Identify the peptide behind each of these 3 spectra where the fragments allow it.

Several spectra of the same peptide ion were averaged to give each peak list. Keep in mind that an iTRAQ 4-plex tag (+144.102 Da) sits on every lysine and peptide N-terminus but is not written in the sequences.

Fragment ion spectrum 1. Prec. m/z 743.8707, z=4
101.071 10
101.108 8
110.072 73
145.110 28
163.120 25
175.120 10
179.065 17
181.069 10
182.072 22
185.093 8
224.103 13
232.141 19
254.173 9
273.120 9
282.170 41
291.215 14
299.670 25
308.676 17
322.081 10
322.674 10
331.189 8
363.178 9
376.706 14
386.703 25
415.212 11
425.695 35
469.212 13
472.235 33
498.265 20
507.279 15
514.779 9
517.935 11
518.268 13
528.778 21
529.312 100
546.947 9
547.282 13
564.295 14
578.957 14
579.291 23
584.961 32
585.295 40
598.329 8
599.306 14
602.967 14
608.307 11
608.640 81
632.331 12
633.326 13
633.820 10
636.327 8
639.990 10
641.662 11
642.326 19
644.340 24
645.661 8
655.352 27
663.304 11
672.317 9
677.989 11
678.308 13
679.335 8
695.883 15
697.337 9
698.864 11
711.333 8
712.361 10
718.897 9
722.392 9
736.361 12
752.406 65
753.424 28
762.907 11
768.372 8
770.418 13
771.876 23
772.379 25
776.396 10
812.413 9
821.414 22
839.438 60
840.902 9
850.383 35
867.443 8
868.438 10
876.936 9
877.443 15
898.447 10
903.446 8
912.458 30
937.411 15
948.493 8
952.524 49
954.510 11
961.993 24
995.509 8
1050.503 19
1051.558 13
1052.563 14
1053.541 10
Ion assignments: [(101.07, "Imm-Q"), (110.07, "Imm-H"), (145.11, "tag ion"), (175.12, "y1"), (185.09, "internal-SP"), (232.14, "y2"), (254.17, "a1"), (273.12, "internal-SNA"), (282.17, "b1"), (299.67, "y6-H3PO4++"), (322.08, "internal-PGS[Phospho]"), (322.67, "b5++"), (363.18, "internal-PGAH"), (376.71, "y8-H3PO4++"), (386.70, "b6++"), (415.21, "b7++"), (425.70, "y8++"), (469.21, "y9++"), (472.24, "b8++"), (507.28, "b4"), (517.94, "b14+++"), (518.27, "b14+++ isotope"), (528.78, "b9++"), (529.31, "y5"), (546.95, "b15+++"), (547.28, "b15+++ isotope"), (564.30, "b10++"), (584.96, "b16+++"), (585.30, "b16+++ isotope"), (598.33, "y6-H3PO4"), (599.31, "b11-NH3++"), (608.64, "b17+++"), (641.66, "b18+++"), (642.33, "b12-H2O++"), (644.34, "b5"), (655.35, "y7-H3PO4"), (698.86, "b13-H2O++"), (752.41, "y8-H3PO4"), (776.40, "b14++"), (839.44, "y9-H3PO4"), (850.38, "y8"), (876.94, "b16++"), (877.44, "b16++ isotope"), (903.45, "b17-H2O++"), (912.46, "b17++"), (937.41, "y9"), (952.52, "y10-H3PO4"), (961.99, "b18++"), (1050.50, "y10"), (1053.54, "b20-NH3++")]
Candidates, best first:
- HPGAHQGNLASSLHSNAVISPGS[Phospho]PSLGR, 99%
Formula: C120[13C]3H199N41[15N]O42P | Backbone bonds with an ion: 18 of 27

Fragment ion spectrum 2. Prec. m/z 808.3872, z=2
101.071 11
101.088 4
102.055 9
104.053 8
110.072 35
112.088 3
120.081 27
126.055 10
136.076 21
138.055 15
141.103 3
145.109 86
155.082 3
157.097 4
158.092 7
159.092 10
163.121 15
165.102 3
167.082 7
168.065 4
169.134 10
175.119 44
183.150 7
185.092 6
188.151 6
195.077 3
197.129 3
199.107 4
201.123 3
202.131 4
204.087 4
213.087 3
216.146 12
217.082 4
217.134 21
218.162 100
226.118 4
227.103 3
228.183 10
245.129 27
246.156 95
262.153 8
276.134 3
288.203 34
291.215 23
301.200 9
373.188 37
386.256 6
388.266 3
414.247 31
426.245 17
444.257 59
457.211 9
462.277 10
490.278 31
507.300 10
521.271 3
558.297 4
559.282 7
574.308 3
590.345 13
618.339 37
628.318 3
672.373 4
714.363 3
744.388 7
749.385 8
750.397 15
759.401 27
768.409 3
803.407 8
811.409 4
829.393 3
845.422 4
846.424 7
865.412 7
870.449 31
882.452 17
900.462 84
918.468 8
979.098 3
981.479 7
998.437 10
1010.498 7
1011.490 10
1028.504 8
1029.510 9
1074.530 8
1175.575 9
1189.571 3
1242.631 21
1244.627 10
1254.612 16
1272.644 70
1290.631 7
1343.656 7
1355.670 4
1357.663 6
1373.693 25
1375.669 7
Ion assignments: [(101.07, "Imm-Q"), (104.05, "Imm-M"), (112.09, "Imm-R-NH3"), (120.08, "Imm-F"), (145.11, "tag ion"), (158.09, "y1-NH3"), (175.12, "y1"), (217.13, "internal-PF-CO"), (218.16, "a1"), (226.12, "internal-QP"), (245.13, "internal-PF"), (246.16, "b1"), (276.13, "internal-FQ"), (288.20, "y2"), (373.19, "internal-PFQ"), (444.26, "y4-H3PO4"), (457.21, "internal-PMLD"), (462.28, "a3"), (490.28, "b3"), (559.28, "y5-H3PO4"), (590.35, "a4"), (618.34, "b4"), (672.37, "y6-H3PO4"), (714.36, "internal-PFQPML"), (759.40, "prec-H3PO4++"), (803.41, "y7-H3PO4"), (846.42, "b6"), (900.46, "y8-H3PO4"), (998.44, "y8"), (1074.53, "b8"), (1175.58, "y10-H3PO4"), (1272.64, "y11-H3PO4")]
Candidates, best first:
- TPFQPMLDSS[Phospho]IR, 70%
- TPFQPMLDS[Phospho]SIR, 30%

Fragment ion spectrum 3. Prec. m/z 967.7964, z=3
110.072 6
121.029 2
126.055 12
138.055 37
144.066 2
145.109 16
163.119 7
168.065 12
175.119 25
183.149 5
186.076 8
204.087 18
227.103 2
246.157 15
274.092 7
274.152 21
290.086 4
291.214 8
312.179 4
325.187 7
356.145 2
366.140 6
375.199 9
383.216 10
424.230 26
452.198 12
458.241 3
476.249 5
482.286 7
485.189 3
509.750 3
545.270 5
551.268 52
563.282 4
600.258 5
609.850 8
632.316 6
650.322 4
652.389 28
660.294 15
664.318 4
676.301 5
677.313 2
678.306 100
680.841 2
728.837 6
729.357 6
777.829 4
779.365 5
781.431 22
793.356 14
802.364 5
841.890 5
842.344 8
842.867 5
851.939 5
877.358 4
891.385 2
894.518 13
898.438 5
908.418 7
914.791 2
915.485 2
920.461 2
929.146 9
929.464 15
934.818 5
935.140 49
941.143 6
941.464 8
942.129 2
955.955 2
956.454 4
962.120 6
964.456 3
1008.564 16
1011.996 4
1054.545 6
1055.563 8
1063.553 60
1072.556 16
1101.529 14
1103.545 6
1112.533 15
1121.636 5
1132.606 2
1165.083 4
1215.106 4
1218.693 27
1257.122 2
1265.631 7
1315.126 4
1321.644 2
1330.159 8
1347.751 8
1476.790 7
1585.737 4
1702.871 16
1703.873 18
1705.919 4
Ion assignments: [(110.07, "Imm-H"), (145.11, "tag ion"), (175.12, "y1"), (227.10, "internal-PE"), (246.16, "a1"), (274.15, "b1"), (312.18, "y2"), (325.19, "internal-PLN"), (356.15, "internal-PEE"), (375.20, "b2"), (383.22, "y3"), (458.24, "b3-H2O"), (476.25, "b3"), (482.29, "y4"), (485.19, "internal-PEEE"), (509.75, "b8++"), (545.27, "b4-H2O"), (551.27, "b9-H3PO4++"), (563.28, "b4"), (600.26, "b9++"), (609.85, "y11++"), (652.39, "y6"), (660.29, "b5-H2O"), (664.32, "b11-H3PO4++"), (678.31, "b5"), (728.84, "b12-H3PO4++"), (777.83, "b12++"), (781.43, "y7"), (793.36, "b13-H3PO4++"), (841.89, "b14-H3PO4++"), (842.34, "b13++"), (851.94, "y15++"), (894.52, "y8"), (898.44, "b15-H3PO4++"), (935.14, "prec-H3PO4+++"), (962.12, "prec-NH3+++"), (1008.56, "y9"), (1012.00, "b17-H3PO4++"), (1063.55, "y19-H3PO4++"), (1101.53, "b9-H3PO4"), (1103.55, "y19-H2O++"), (1112.53, "y19++"), (1121.64, "y10"), (1215.11, "y22-H3PO4++"), (1218.69, "y11"), (1265.63, "y23-H3PO4++"), (1315.13, "b23-H3PO4++"), (1347.75, "y12"), (1476.79, "y13"), (1585.74, "b13-H3PO4"), (1702.87, "y15"), (1703.87, "y15 isotope")]
Candidates, best first:
- ETTSDPSRT[Phospho]PEEEPLNLEGLVAHR, 98%
Formula: C116[13C]3H194N34[15N]O47P | Backbone bonds with an ion: 19 of 23

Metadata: Derived from Mus musculus. Fragmentation | HCD.